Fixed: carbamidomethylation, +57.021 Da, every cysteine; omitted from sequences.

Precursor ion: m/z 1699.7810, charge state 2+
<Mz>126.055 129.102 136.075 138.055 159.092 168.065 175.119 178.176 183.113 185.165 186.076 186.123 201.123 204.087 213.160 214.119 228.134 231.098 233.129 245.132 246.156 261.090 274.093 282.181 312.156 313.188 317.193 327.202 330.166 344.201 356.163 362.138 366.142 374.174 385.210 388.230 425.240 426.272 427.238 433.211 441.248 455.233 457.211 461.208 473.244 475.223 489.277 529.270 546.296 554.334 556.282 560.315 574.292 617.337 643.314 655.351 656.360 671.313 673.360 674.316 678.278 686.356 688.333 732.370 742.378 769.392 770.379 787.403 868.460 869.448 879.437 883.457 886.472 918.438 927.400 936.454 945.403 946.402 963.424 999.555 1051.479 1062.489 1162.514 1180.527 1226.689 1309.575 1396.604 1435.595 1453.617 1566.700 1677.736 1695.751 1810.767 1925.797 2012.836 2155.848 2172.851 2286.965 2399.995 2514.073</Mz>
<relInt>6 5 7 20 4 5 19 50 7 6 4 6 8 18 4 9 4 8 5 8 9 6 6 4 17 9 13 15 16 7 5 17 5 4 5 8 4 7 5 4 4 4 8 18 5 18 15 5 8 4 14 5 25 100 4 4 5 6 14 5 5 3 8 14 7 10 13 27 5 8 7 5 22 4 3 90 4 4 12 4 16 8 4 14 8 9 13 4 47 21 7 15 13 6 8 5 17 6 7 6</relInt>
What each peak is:
- y1, 175.119
- b2-H2O, 183.113
- internal-LV-CO, 185.165
- internal-VN-CO, 186.123
- b2, 201.123
- internal-LV, 213.160
- internal-VN, 214.119
- internal-LN, 228.134
- internal-TE, 231.098
- internal-ML, 245.132
- y2, 246.156
- internal-EM, 261.090
- b3-H2O, 312.156
- internal-VNV, 313.188
- y3, 317.193
- internal-LVN, 327.202
- b3, 330.166
- internal-MLV, 344.201
- internal-EML-H2O, 356.163
- internal-TEM, 362.138
- internal-EML, 374.174
- y4, 388.230
- internal-LVNV, 426.272
- a4, 433.211
- internal-NVLN, 441.248
- b4, 461.208
- internal-EMLV, 473.244
- internal-TEML, 475.223
- y5, 489.277
- a5, 546.296
- b5-H2O, 556.282
- y6, 560.315
- b5, 574.292
- y7, 617.337
- b6-H2O, 655.351
- b6, 673.360
- y8, 732.370
- b7-H2O, 769.392
- b7-NH3, 770.379
- b7, 787.403
- b8-H2O, 868.460
- b8-NH3, 869.448
- y9, 879.437
- b8, 886.472
- y10-H2O, 918.438
- y10, 936.454
- b9, 999.555
- y11, 1051.479
- y12-H2O, 1162.514
- y12, 1180.527
- b11, 1226.689
- y13, 1309.575
- y14, 1396.604
- y15-H2O, 1435.595
- y15, 1453.617
- y16, 1566.700
- y17-H2O, 1677.736
- y17, 1695.751
- y18, 1810.767
- y19, 1925.797
- y20, 2012.836
- y21-NH3, 2155.848
- y21, 2172.851
- y23, 2399.995
Candidates:
1) VTEMLVNVLNICSDDELGSEEDGFDGATAAAR - almost certain
Error: +5.4 ppm
Share of listed intensity explained: 77%
Order taken from the database: V1-T2, N10-I11

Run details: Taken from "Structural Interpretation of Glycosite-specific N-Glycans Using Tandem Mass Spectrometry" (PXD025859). Recorded for this sample: organism: Mus musculus; material: brain; treatment: hexosaminidase. Cleavage enzyme: trypsin. Spectra were recorded on Orbitrap Fusion Lumos using HCD fragmentation.